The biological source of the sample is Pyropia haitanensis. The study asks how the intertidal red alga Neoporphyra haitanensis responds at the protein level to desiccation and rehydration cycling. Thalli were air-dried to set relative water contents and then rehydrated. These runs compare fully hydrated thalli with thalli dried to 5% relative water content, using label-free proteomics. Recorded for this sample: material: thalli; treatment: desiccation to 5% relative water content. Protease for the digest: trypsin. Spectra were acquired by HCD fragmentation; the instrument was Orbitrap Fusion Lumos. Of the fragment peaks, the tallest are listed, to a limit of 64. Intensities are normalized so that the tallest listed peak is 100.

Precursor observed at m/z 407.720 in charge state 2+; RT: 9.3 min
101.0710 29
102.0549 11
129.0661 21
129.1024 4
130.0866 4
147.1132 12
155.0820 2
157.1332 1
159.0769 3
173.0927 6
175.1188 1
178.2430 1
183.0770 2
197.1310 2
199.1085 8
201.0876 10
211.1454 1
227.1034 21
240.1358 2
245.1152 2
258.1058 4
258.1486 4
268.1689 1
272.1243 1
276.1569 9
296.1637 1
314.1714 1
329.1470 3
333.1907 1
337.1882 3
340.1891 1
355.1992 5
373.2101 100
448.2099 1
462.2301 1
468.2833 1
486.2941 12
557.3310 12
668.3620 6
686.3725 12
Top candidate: GAEALPEK [99%]
Modified residues: none
Formula: C35H59N9O13
Matched intensity: 93%
Bond coverage: 6 of 7
Protein: Heat shock protein 22 (HSP22, A0A096ZSN4)
Location: 152-159
Measured neutral mass: 813.425 Da
Order not shown by the fragments: G1-A2
Fragment annotation:
101.0710  a2
102.0549  imm E
129.0661  b2
129.1024  y1-H2O
130.0866  y1-NH3
147.1132  y1
173.0927  int(AE-CO)
183.0770  int(AE-H2O)
199.1085  int(PE-CO)
201.0876  int(AE)
211.1454  int(LP)
227.1034  int(PE)
258.1058  b3
258.1486  y2-H2O
272.1243  int(AEA)
276.1569  y2
296.1637  int(EAL-H2O)
314.1714  int(EAL)
329.1470  b4
340.1891  int(LPE)
355.1992  y3-H2O
373.2101  y3
468.2833  y4-H2O
486.2941  y4
557.3310  y5
668.3620  y6-H2O
686.3725  y6